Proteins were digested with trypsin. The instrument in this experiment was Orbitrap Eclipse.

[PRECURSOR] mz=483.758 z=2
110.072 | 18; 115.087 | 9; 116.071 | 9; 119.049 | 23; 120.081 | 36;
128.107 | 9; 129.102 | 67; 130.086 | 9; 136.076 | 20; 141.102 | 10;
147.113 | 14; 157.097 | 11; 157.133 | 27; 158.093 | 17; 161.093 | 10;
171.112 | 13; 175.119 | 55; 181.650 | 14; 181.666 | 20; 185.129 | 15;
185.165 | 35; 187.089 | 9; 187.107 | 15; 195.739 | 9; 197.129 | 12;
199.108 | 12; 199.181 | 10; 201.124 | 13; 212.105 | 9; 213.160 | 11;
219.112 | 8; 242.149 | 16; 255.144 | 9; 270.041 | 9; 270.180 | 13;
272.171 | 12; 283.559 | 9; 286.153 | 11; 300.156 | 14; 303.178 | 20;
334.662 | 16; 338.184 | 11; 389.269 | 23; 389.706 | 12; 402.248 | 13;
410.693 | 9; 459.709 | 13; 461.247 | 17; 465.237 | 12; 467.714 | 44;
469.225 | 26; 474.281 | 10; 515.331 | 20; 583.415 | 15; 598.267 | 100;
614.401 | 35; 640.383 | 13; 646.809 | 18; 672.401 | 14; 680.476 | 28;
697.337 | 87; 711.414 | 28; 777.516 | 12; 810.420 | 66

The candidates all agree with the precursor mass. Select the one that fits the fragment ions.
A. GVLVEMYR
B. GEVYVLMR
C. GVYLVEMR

The peptide is GVLVEMYR (A).

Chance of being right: 99%
Identified fragments:
129.10 a2
136.08 imm. Y
157.10 b2
158.09 y1-NH3
175.12 y1
270.18 b3
338.18 y2
469.23 y3
598.27 y4
697.34 y5
810.42 y6